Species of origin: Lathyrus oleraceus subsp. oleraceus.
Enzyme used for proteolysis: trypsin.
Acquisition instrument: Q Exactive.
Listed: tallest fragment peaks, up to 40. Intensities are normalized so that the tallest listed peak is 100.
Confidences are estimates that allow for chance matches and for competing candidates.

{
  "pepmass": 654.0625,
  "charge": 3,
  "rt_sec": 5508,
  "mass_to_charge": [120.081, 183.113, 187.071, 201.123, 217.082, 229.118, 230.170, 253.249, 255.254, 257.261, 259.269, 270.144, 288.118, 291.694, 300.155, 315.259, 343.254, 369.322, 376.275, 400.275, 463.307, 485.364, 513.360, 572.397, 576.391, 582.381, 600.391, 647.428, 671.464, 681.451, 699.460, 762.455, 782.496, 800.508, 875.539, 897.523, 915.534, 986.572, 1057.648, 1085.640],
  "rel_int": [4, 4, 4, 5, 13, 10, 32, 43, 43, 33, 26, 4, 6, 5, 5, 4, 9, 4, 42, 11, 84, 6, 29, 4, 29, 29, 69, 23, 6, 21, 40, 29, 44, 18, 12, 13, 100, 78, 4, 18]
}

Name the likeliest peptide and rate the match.
(tmt)-LGLSVTDAVIDALSK(tmt) - 0.99

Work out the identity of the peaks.
183.11 int(LS-H2O); 187.07 int(DA); 201.12 int(LS); 217.08 int(TD); 229.12 int(ID); 230.17 whole tag; 288.12 int(TDA); 300.16 int(IDA); 315.26 a1; 343.25 b1; 376.28 y1; 400.28 b2; 463.31 y2; 485.36 a3; 513.36 b3; 572.40 a4; 576.39 y3; 582.38 b4-H2O; 600.39 b4; 647.43 y4; 671.46 a5; 681.45 b5-H2O; 699.46 b5; 762.46 y5; 782.50 b6-H2O; 800.51 b6; 875.54 y6; 897.52 b7-H2O; 915.53 b7; 986.57 b8; 1057.65 a9; 1085.64 b9

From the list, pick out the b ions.
b1, b2, b3, b4, b5, b6, b7, b8 and b9.

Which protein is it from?
glycerophosphodiester phosphodiesterase (KIW84_020282, A0A9D5B2C6, Pisum sativum), residues 508 to 522.